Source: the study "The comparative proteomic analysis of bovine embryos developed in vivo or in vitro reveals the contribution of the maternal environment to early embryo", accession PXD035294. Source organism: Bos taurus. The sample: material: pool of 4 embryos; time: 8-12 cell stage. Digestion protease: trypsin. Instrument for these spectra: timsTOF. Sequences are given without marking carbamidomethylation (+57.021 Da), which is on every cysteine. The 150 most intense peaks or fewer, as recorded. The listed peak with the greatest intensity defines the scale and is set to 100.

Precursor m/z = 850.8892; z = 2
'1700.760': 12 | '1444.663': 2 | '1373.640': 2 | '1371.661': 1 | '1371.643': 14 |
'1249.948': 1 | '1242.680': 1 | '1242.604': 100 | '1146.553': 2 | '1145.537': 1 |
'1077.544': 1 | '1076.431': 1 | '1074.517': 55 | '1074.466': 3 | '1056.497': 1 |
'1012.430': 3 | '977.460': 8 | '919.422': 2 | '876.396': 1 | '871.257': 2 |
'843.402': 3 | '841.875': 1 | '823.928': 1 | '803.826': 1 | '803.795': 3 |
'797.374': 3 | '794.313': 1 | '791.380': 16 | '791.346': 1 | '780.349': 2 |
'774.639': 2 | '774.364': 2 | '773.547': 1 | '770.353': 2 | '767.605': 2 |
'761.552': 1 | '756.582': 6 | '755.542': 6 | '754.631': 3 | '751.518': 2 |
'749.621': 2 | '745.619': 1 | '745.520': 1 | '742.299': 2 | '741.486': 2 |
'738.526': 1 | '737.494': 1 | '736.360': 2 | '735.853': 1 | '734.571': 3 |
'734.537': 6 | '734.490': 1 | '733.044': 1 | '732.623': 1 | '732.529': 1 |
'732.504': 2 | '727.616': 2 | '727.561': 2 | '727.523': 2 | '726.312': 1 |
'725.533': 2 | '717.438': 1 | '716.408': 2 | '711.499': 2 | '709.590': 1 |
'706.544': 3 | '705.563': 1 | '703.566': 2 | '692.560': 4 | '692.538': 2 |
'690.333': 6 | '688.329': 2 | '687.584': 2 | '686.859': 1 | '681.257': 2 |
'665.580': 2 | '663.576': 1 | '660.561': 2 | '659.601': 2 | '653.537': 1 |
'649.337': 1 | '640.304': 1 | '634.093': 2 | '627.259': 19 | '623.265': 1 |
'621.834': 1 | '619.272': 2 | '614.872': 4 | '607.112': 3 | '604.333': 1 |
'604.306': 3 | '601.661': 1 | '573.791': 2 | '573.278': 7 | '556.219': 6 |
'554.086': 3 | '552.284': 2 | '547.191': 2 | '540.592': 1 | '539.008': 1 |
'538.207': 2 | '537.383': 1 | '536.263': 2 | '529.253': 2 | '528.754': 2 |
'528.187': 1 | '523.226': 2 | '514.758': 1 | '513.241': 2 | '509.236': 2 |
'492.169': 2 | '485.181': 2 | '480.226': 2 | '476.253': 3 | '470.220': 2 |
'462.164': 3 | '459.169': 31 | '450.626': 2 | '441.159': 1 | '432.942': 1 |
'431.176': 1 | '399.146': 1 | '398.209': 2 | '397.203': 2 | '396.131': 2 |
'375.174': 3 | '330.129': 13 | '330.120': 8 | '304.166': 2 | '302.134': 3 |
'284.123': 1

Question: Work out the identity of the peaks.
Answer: 690.333 = y6; 791.380 = y7 +T; 977.460 = y8 +W; 1074.517 = y9 +P; 1145.537 = y10 +A; 573.278 = y10^2+; 1242.604 = y11 +P; 1371.643 = y12 +E; 735.853 = y13^2+ +V; 330.129 = b3 +DDV; 459.169 = b4 +E; 556.219 = b5 +P; 627.259 = b6 +A; 774.364 = y7-NH3; 480.226 = y8-H2O^2+; 1056.497 = y9-H2O; 528.754 = y9-H2O^2+; 529.253 = y9-NH3^2+; 441.159 = b4-H2O; 538.207 = b5-H2O; 302.134 = a3; 431.176 = a4; 841.875 = precursor-H2O^2+; 1700.760 = precursor; 397.203 = int VEPA; 640.304 = int PAPWTS

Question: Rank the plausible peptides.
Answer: DDVEPAPWTSEGIER
Certainty: secure, 99%

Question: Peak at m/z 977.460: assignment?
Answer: m/z 977.460 is labelled y8, which refers to the last 8 residues (WTSEGIER), charge 1+.

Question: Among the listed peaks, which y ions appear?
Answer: y6, y7, y8, y9, y10, y11, y12 and y13.